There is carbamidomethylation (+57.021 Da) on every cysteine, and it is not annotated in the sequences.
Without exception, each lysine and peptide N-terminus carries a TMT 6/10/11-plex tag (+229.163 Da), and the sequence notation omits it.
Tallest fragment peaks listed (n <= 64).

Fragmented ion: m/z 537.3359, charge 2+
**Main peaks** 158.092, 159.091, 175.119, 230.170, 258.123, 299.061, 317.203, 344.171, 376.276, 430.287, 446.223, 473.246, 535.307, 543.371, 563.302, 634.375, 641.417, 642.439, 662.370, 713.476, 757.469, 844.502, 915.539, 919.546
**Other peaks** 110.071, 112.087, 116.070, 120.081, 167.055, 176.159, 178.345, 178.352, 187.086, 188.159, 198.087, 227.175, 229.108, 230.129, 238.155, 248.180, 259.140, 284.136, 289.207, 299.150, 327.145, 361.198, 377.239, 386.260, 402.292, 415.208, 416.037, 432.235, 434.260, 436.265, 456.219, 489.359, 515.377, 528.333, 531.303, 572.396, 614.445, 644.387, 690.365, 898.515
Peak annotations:
112.09 → Imm-R-NH3
158.09 → y1-NH3
159.09 → Imm-W
175.12 → y1
230.17 → whole tag
289.21 → a1
317.20 → b1
344.17 → y2-NH3
361.20 → y2
402.29 → a2
415.21 → y3-NH3
430.29 → b2
432.24 → y3
515.38 → a3
528.33 → prec-H2O^2+
531.30 → y4
543.37 → b3
614.45 → a4
642.44 → b4
644.39 → y5
713.48 → b5
757.47 → y6
Possible identities:
* SLLVAWR, 99%
Precursor error: -2.2 ppm | Share of listed intensity explained: 44% | Cleavages seen: 6 of 6 | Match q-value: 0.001 | Neutral mass: 1072.657 Da | Specificity: one end was not made by the enzyme | Order not fixed by the main ion series: none

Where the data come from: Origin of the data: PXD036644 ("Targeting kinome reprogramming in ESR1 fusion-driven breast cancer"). The study covers Homo sapiens and Mus musculus. The study profiles proteome, phosphoproteome and enriched kinome of estrogen receptor-positive breast cancer patient-derived xenograft tumors, including ESR1 fusion-driven models, to find kinase reprogramming that could be targeted. Tumors were compared in multiplexed TMT experiments with deep fractionation and by targeted kinobead assays. Sample details: material: patient-derived xenograft tumor; clinical group: ER-positive breast cancer; fraction: 04. Peptides were generated by digestion with trypsin. Mass spectrometer: LTQ Orbitrap. Fragmentation method: HCD.